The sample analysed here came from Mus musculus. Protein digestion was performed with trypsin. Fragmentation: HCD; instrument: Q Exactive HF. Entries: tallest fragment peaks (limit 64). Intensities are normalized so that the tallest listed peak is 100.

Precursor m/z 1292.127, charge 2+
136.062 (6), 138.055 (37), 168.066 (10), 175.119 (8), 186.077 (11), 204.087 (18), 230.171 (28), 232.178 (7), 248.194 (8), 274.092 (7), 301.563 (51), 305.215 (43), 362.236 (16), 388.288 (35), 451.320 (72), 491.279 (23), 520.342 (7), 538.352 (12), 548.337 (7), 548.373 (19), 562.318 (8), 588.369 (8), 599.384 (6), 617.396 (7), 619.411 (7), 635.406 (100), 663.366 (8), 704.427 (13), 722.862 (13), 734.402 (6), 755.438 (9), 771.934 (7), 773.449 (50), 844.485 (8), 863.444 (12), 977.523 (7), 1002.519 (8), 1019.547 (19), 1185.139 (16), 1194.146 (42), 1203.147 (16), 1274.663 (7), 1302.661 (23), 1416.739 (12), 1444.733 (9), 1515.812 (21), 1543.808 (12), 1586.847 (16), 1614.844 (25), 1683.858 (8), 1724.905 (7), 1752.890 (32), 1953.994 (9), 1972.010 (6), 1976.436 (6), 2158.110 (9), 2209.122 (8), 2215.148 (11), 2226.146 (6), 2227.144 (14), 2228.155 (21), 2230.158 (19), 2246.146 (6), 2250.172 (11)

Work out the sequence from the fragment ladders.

The precursor, m/z 1292.127 with charge state 2+, has neutral mass 2582.239 Da.

Series: y; read from: C-terminus; start: water plus a proton (19.018):
y1 451.320: +432.302 = K(+304.21)
y2 538.352: +87.032 = S
y3 635.406: +97.054 = P
End of the y ladder to MH+: 1947.84 = a gap (residues unknown)

Stepping through the b ions from the N-terminus, beginning from a proton (1.007):
b1 362.236: +361.229 = G with the terminal +304.21
b2 491.279: +129.043 = E
b3 562.318: +71.039 = A
b4 663.366: +101.048 = T
b5 734.402: +71.036 = A
b6 863.444: +129.042 = E
b7 1019.547: +156.103 = R
b(n) 1302.661: +283.114 = perhaps P + W (order unknown)
b(n) 1444.733: +142.072 = perhaps A + A
b(n) 1543.808: +99.075 = V
b(n) 1614.844: +71.036 = A

Joining the ladders at b 1614.844 and y 635.406: 334.00 = a gap (residues unknown)

What the steps support is [TMTpro]-GEATAER[283.114][142.072]VA[334.00]PSK[TMTpro]; they leave the rest open.

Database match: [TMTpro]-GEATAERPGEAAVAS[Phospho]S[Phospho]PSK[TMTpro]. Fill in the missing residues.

283.114: PGE, 283.117 by calculation
142.072: AA, 142.074 by calculation
334.00: S[Phospho]S[Phospho], 333.997 by calculation
Calculated mass 2582.228 Da; observed 2582.239 Da.

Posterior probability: 0.99
Labelled peaks: 305.215 whole tag; 362.236 b1+; 451.320 y1+; 491.279 b2+; 520.342 y2-H2O+; 538.352 y2+; 562.318 b3+; 617.396 y3-H2O+; 635.406 y3+; 663.366 b4+; 704.427 y4-H3PO4+; 734.402 b5+; 863.444 b6+; 1002.519 b7-NH3+; 1019.547 b7+; 1274.663 a10+; 1302.661 b10+; 1416.739 a12+; 1444.733 b12+; 1515.812 a13+; 1543.808 b13+; 1586.847 a14+; 1614.844 b14+; 1683.858 b15-H3PO4+